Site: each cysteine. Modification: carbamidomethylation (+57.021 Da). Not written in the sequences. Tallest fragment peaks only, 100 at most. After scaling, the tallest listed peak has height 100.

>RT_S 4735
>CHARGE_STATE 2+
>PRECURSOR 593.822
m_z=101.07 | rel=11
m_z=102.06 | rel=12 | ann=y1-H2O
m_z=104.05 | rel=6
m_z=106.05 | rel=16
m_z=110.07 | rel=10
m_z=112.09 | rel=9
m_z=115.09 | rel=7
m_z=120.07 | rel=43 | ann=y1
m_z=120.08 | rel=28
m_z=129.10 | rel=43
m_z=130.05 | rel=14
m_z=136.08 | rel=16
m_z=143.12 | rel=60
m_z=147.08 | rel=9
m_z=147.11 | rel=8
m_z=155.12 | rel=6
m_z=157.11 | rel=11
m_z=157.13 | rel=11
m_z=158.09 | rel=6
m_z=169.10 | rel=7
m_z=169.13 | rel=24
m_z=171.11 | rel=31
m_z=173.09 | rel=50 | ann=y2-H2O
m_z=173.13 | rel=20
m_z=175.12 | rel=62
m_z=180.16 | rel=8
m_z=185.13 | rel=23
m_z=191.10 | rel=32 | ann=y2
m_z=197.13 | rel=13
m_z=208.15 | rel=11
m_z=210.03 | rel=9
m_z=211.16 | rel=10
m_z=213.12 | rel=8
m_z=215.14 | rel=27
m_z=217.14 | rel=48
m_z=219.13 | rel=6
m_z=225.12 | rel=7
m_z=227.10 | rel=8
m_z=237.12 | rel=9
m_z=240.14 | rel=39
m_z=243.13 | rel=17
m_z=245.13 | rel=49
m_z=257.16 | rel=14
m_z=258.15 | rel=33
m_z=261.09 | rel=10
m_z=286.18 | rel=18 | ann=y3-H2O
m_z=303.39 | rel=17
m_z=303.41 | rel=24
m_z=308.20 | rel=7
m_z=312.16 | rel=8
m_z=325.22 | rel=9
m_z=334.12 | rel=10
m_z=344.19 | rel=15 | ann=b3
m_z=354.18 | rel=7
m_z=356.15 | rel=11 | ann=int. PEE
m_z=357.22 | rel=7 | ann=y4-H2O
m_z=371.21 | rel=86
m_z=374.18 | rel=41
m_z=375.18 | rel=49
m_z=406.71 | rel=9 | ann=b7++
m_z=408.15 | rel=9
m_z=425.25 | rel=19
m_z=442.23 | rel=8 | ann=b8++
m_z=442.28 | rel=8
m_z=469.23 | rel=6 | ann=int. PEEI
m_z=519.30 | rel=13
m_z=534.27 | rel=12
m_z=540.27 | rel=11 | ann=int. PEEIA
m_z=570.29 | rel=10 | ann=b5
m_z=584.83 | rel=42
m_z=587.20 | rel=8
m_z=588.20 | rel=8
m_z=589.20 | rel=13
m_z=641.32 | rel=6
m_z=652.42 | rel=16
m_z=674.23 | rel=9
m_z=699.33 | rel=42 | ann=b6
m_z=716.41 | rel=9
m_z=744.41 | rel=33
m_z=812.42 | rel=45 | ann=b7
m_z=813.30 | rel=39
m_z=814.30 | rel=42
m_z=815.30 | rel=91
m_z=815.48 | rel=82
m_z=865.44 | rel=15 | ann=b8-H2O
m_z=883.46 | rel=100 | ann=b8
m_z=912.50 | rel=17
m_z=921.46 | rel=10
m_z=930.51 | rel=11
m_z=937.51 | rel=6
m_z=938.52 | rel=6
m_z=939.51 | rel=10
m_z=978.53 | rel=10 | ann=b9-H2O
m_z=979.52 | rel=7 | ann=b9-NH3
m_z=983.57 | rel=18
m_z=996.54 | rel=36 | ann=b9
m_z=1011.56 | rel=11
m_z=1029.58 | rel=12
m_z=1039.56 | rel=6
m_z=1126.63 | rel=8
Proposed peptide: KNTPEEIALAT
Confidence: 99%
Alternative assignments: none
Molecular formula: C51H87N13O19
Theoretical neutral mass: 1185.6241 Da
Explained intensity: 23%
Cleavages seen: 7 of 10
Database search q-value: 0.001
Order not shown by the fragments: K1-T3, P4-E5

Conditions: Source organism: Drosophila melanogaster. Proteins were cut into peptides with trypsin. Fragmentation method: HCD.